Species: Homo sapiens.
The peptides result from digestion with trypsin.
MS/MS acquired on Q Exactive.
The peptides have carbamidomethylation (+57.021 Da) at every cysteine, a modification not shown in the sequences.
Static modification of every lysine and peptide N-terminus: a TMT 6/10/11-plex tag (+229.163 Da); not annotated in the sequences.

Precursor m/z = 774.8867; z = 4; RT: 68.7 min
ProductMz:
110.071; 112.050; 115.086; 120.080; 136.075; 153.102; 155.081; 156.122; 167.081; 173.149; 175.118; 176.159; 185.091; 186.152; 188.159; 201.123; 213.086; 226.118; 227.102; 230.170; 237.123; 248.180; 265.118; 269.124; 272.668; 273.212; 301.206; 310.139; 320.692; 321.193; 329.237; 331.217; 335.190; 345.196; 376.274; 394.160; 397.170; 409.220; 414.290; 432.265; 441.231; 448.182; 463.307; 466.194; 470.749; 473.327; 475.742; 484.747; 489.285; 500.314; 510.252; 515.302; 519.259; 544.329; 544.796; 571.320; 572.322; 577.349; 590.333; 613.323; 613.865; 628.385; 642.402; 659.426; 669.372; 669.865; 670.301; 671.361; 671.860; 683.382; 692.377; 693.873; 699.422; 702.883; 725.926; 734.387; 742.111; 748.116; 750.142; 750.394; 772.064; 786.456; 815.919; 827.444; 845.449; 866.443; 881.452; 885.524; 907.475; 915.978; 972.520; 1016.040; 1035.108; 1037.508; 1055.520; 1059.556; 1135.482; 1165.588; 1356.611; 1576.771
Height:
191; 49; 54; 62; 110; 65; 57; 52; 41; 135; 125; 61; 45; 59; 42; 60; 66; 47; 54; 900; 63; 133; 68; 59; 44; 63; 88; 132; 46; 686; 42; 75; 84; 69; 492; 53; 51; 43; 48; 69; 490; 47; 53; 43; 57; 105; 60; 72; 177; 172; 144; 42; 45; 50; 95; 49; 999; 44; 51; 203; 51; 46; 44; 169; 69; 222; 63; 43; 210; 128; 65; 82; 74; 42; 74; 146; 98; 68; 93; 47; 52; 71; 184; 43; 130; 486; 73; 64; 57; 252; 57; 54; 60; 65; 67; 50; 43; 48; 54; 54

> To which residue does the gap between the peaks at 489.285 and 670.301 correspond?
Spacing 181.016 -> threonine (T) with phosphorylation, residue mass 181.014.

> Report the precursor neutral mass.
Taking the proton mass 1.00728 off the m/z and then multiplying by 4 gives 3095.518 Da.

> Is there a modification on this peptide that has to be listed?
Yes; phosphorylation on T4.

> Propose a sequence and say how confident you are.
TTGT(+79.97)PPDSSLVTYELHSRPEQDK
Conf.: 0.99
Could also be: none

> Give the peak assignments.
376.274 y1 | 845.449 y5 | 544.796 y7(2+) | 613.323 y8(2+) | 409.220 y8(3+) | 669.865 y9(2+) | 734.387 y10(2+) | 815.919 y11(2+) | 866.443 y12(2+) | 915.978 y13(2+) | 972.520 y14(2+) | 1016.040 y15(2+) | 1059.556 y16(2+) | 1165.588 y18(2+) | 331.217 b1 | 432.265 b2 | 489.285 b3 | 670.301 b4 | 827.444 y5-H2O | 907.475 y13-NH3(2+) | 572.322 b4-H3PO4 | 669.372 b5-H3PO4 | 881.452 b7-H3PO4 | 1055.520 b9-H3PO4 | 1135.482 b9-H2O | 750.394 precursor-H3PO4(4+) | 310.139 int(PPD) | 394.160 int(TYE) | 397.170 int(PPDS) | 110.071 immonium H | 136.075 immonium Y | 230.170 tag ion

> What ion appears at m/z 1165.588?
m/z 1165.588 corresponds to y18(2+), i.e. the last 18 residues (PDSSLVTYELHSRPEQDK), charge 2+.

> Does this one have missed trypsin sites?
No missed cleavages.

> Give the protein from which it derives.
Dynactin subunit 2 (DCTN2, Q13561), residues 195 to 217.